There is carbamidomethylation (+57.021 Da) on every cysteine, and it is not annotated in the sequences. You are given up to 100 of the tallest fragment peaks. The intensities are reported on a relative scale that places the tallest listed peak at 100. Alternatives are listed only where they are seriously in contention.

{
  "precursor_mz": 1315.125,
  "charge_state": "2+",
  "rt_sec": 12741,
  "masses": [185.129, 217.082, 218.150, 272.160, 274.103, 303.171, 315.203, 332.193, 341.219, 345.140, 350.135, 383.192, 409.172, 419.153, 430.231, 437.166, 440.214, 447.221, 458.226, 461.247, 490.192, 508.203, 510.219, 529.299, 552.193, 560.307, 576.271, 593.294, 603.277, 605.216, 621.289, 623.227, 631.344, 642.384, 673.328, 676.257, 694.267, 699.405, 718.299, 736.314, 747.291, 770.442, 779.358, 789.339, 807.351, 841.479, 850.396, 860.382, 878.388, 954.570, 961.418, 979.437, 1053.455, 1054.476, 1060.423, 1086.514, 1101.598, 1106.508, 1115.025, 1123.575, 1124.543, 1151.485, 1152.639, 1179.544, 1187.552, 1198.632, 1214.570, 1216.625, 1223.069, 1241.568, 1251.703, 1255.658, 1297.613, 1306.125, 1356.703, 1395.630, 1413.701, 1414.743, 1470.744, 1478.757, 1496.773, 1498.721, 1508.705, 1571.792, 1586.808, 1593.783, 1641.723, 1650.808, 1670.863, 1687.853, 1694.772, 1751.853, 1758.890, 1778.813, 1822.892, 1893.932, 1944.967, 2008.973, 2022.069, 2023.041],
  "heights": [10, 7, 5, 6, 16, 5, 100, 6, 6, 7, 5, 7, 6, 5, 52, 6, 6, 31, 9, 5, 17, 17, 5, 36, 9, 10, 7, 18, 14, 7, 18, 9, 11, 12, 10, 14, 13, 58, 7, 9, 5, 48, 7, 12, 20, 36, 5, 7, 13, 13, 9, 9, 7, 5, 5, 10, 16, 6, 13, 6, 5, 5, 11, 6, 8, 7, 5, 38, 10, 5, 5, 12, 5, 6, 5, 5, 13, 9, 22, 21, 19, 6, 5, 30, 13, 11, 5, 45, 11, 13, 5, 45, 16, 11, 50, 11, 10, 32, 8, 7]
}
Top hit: AISEGYN(+0.98)AATGDYVDM(+15.99)LAAGIVDPAK [99%]
Chemical formula: C114H177N27O42S
Theoretical neutral mass: 2628.2265 Da
Explained intensity: 69%
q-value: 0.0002
Neutral mass: 2628.235 Da
Assigned peaks:
185.129 b2
217.082 int. SE
218.150 y2
272.160 b3
274.103 int. SEG
315.203 y3
341.219 int. AGIV
345.140 int. ATGD
350.135 int. EGY
383.192 b4-H2O
430.231 y4
437.166 int. SEGY
440.214 b5-H2O
458.226 b5
529.299 y5
593.294 a6
603.277 b6-H2O
621.289 b6
642.384 y6
699.405 y7
718.299 b7-H2O
736.314 b7
770.442 y8
779.358 a8
789.339 b8-H2O
807.351 b8
841.479 y9
850.396 a9
860.382 b9-H2O
878.388 b9
954.570 y10
979.437 b10
1086.514 y21++
1101.598 y11
1106.508 y22-NH3++
1115.025 y22++
1151.485 b12
1179.544 y23++
1216.625 y12
1223.069 y24++
1251.703 y13-CH4SO
1306.125 parent-H2O++
1478.757 y14
1586.808 y16-CH4SO
1593.783 y15
1650.808 y16
1687.853 y17-CH4SO
1751.853 y17
1758.890 y18-CH4SO
1822.892 y18
1893.932 y19
1944.967 y20-CH4SO
2008.973 y20

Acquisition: Sample conditions: organism: Synechococcus; treatment: cyanophage infection. The sample was digested using trypsin. MS/MS on Q Exactive, fragmentation by HCD.